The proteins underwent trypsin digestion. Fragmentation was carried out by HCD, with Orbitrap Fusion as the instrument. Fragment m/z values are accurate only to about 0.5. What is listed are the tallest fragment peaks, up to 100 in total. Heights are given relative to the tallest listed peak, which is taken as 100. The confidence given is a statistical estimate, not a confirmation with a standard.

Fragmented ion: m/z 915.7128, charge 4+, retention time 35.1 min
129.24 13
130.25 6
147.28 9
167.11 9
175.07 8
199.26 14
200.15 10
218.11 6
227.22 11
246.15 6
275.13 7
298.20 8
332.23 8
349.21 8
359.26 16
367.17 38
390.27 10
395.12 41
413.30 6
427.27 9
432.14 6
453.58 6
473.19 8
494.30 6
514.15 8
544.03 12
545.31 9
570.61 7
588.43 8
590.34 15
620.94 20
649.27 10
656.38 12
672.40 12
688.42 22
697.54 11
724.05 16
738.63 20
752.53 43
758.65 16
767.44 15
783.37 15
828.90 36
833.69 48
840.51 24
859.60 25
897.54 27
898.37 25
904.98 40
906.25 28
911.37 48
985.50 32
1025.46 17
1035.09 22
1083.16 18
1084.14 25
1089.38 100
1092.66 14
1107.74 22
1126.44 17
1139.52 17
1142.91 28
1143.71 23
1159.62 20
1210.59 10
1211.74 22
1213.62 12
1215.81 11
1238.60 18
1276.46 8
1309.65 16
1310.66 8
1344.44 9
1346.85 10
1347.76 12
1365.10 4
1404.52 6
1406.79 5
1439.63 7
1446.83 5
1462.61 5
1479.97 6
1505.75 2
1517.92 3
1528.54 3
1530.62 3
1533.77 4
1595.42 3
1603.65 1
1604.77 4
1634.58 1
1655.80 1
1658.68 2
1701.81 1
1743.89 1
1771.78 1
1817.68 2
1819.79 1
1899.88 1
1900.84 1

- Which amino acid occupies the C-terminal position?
  Lysine, K.

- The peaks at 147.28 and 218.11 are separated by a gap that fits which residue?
  Here the gap is 70.83, a match for alanine (A) with its residue mass of 71.04.

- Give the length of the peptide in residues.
  33 residues.

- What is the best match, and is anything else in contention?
  LSGHPEFEAGNVHTDFIPQHHKDLLPSHSTIAK (very high)

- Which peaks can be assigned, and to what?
  147.28  y1 +K
218.11  y2 +A
432.14  y4 +TI
656.38  y6 +HS
840.51  y8 +PS
1309.65  y12
724.05  y13++ +H
904.98  y16++ +PQH
1035.09  y18++ +FI
1092.66  y19++ +D
1211.74  y21++ +HT
1346.85  y24++ +GNV
1089.38  y29+++
395.12  b4
897.54  b8
1025.46  b10 +AG
1139.52  b11 +N
570.61  b11++
1238.60  b12 +V
688.42  b13++ +H
1107.74  b20++
367.17  a4
1210.59  a12
911.37  p-H2O++++
1310.66  y12 M+1

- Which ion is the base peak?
  The ion y29+++ accounts for m/z 1089.38: the last 29 residues (PEFEAGNVHTDFIPQHHKDLLPSHSTIAK), charge 3+.

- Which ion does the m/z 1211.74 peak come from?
  You are looking at y21++ at m/z 1211.74, which corresponds to the last 21 residues (HTDFIPQHHKDLLPSHSTIAK), charge 2+.

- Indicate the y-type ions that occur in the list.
  y1, y2, y4, y6, y8, y12, y13, y16, y18, y19, y21, y24 and y29.